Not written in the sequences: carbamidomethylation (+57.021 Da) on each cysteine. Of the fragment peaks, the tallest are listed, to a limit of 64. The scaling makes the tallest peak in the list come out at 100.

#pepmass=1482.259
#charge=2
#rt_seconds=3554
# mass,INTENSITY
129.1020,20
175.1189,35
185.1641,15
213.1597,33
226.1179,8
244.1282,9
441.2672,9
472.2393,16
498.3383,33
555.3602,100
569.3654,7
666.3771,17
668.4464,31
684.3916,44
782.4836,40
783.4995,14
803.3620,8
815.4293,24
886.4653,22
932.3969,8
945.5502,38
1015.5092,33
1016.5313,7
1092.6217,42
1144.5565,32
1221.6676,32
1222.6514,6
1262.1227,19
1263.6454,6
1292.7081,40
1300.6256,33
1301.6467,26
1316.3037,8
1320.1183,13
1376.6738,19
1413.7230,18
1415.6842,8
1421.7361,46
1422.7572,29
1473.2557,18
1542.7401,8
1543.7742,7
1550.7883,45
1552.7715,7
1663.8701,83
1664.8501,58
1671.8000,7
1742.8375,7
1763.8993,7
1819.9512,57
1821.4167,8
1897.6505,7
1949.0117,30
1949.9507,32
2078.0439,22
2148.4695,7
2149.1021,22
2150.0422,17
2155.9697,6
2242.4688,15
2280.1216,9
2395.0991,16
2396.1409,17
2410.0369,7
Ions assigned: y1 +R (175.1189); y4 +PLI (498.3383); y5 +G (555.3602); y6 +I (668.4464); y7 +N (782.4836); y8 +Y (945.5502); y9 +F (1092.6217); y10 +E (1221.6676); y11 +A (1292.7081); y12 +E (1421.7361); y13 +E (1550.7883); y14 +L (1663.8701); y16 +GV (1819.9512); y17 +E (1949.0117); y18 +E (2078.0439); y19 +A (2149.1021); y20 +M (2280.1216); y22^2 +KD (1262.1227); b2 +LV (213.1597); b4 +LD (441.2672); b5 +K (569.3654); b6 +D (684.3916); b7 +M (815.4293); b8 +A (886.4653); b9 +E (1015.5092); b10 +E (1144.5565); b12 +GV (1300.6256); b13 +L (1413.7230); b15 +EE (1671.8000); b16 +A (1742.8375); b6-18 (666.3771); a2 (185.1641); parent-18^2 (1473.2557); internal-DK (244.1282); internal-LDKD (472.2393)
Ranking:
1. LVLDKDMAEEGVLEEAEFYNIGPLIR: 99%
Formula: C133H211N31O43S
Calculated monoisotopic mass: 2962.4998 Da
Explained intensity: 73%
Protein match: BTB/POZ domain-containing protein KCTD17 (KCTD17, Q8N5Z5)
Protein positions: 90-115
Order taken from the database: L1-V2, L3-D4, G11-V12, P23-I25

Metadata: Organism of origin: Homo sapiens. Enzyme: trypsin. How were the ions fragmented? By HCD.